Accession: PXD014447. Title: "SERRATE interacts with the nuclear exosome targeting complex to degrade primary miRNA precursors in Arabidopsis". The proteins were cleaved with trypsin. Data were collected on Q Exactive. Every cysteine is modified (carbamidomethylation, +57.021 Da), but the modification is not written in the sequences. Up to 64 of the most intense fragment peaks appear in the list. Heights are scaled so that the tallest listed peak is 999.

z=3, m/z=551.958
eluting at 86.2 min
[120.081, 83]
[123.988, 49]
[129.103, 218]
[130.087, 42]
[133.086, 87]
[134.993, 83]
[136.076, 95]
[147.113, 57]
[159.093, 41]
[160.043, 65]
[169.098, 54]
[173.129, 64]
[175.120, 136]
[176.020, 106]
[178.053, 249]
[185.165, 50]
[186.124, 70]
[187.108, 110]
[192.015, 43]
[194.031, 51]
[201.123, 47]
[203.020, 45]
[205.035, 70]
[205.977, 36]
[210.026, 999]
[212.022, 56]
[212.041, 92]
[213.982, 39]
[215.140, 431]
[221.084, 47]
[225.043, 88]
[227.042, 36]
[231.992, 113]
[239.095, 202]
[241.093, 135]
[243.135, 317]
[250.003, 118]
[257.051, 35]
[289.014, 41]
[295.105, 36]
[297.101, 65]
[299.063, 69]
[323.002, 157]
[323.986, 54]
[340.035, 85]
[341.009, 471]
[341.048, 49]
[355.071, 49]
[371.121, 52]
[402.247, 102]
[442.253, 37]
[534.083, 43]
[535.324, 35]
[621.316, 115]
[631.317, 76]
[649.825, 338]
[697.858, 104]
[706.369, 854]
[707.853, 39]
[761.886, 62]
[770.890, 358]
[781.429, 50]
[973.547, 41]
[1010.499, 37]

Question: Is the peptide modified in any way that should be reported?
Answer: No, none.

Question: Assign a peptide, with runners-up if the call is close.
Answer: IEIGPRDLENDQVR
Confidence in the match: near certain, 99%

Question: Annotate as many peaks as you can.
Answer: 175.120 is y1, 215.140 is a2, 243.135 is b2, 402.247 is y3, 621.316 is y10++, 631.317 is y5, 649.825 is y11++, 697.858 is y12-NH3++, 706.369 is y12++, 761.886 is y13-H2O++, 770.890 is y13++, 781.429 is b7

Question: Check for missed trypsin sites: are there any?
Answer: 1 left uncut: after R6.